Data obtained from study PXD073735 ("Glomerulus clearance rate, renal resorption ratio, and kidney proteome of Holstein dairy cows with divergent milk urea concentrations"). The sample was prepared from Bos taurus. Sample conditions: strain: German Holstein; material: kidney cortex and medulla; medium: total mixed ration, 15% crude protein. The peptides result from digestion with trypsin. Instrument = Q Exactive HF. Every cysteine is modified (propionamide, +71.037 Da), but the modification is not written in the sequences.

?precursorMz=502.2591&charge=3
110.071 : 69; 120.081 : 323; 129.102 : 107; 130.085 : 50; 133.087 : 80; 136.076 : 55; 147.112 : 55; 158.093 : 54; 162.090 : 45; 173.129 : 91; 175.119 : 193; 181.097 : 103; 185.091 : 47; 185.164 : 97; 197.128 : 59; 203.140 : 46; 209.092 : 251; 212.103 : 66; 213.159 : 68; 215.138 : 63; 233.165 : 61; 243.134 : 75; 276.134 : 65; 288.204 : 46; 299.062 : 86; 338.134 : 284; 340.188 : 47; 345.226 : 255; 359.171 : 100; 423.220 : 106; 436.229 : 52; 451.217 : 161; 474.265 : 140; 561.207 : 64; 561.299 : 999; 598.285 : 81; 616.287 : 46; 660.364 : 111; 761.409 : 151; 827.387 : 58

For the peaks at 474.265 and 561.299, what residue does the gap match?
Delta = 87.034; match: serine (S) (residue mass 87.032).

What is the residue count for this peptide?
It has 13 residues.

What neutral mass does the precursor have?
Neutral mass = 3 × (m/z − 1.00728) = 1503.755 Da.

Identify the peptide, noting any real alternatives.
EPELFQTVSEGLR
Chance of being right: 99%

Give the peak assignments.
y5: 561.299
immonium F: 120.081
b3-H2O: 338.134
y3: 345.226
b2-H2O: 209.092
y1: 175.119
b4-H2O: 451.217
y7: 761.409
y4: 474.265
y6: 660.364
b5-H2O: 598.285
EL internal: 243.134
FQ internal: 276.134
EL-CO internal: 215.138
b7-H2O: 827.387
y1-NH3: 158.093
y8-H2O(2+): 436.229
PEL internal: 340.188
y2: 288.204
b5: 616.287

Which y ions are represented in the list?
y1, y2, y3, y4, y5, y6 and y7.

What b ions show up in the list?
b5.